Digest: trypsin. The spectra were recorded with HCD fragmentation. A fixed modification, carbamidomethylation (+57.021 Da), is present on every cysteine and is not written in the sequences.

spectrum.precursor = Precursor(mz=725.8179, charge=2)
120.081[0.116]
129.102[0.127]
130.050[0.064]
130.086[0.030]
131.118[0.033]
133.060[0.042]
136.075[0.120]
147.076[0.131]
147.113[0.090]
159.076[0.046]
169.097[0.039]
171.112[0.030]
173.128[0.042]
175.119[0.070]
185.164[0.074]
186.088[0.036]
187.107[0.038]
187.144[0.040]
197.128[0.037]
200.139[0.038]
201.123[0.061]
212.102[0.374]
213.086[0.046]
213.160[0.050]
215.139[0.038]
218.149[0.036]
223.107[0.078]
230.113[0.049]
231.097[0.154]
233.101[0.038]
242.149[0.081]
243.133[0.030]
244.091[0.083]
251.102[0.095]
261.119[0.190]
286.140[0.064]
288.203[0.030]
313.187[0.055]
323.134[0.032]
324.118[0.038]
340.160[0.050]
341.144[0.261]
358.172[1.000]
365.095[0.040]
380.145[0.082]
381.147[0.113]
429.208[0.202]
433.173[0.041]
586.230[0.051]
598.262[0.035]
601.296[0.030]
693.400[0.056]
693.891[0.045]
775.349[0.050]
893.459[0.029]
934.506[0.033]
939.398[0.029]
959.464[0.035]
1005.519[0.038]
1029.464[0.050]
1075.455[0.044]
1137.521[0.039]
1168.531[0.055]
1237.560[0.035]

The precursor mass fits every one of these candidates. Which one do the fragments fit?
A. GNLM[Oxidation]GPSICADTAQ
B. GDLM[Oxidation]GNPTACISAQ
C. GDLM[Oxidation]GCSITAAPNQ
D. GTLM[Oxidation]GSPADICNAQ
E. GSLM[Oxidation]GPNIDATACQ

C
Matched ions (b and y): 1 for A, 3 for B, 7 for C, 3 for D and 1 for E.

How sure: 0.99
Peak labels: 147.076: y1+ | 261.119: y2+ | 358.172: y3+ | 429.208: y4+ | 601.296: y6+ | 286.140: b3+ | 433.173: b4+ | 130.050: y1-NH3+ | 244.091: y2-NH3+ | 340.160: y3-H2O+ | 341.144: y3-NH3+ | 586.230: b6-CH4SO+ | 1029.464: b11-CH4SO+ | 1075.455: b11-H2O+ | 365.095: internal M[Oxidation]GC